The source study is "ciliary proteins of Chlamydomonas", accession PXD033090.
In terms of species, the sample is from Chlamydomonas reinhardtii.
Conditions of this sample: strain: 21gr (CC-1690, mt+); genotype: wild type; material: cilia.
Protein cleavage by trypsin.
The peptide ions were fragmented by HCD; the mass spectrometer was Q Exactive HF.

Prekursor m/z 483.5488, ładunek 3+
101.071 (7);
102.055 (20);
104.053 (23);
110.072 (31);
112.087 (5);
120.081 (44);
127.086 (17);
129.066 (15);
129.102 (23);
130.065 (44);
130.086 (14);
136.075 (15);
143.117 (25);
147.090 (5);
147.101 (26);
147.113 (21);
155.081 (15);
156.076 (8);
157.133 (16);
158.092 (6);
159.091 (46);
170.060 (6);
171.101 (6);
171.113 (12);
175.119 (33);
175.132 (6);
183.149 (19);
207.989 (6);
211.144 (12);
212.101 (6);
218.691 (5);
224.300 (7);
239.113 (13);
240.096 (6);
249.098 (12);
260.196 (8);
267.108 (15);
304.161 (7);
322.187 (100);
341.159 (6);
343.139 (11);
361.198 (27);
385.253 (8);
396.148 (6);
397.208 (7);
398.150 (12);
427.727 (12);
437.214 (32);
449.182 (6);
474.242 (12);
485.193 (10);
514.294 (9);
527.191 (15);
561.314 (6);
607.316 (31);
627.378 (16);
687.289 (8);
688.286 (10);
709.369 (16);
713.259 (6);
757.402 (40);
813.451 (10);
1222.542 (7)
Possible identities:
#1 MEHEWEGLDFR - confident, 99%
Mods: none | Theoretical neutral mass: 1447.6190 Da | Precursor error: +3.8 ppm | Intensity explained: 41% | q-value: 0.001 | From protein: AAA+ ATPase domain-containing protein (CHLRE_02g107050v5, A0A2K3E2P7) | Position in protein: 1003-1013 | Species: Chlamydomonas reinhardtii | Measured neutral mass: 1447.625 Da | Order taken from the database: M1-H3, G7-L8
Matched peaks: 102.055 (imm. E), 104.053 (imm. M), 110.072 (imm. H), 112.087 (imm. R-NH3), 120.081 (imm. F), 158.092 (y1-NH3), 159.091 (imm. W), 175.119 (y1), 304.161 (y5^2), 322.187 (y2), 396.148 (int EHE), 398.150 (b3), 437.214 (y3), 527.191 (b4), 607.316 (y5), 713.259 (b5)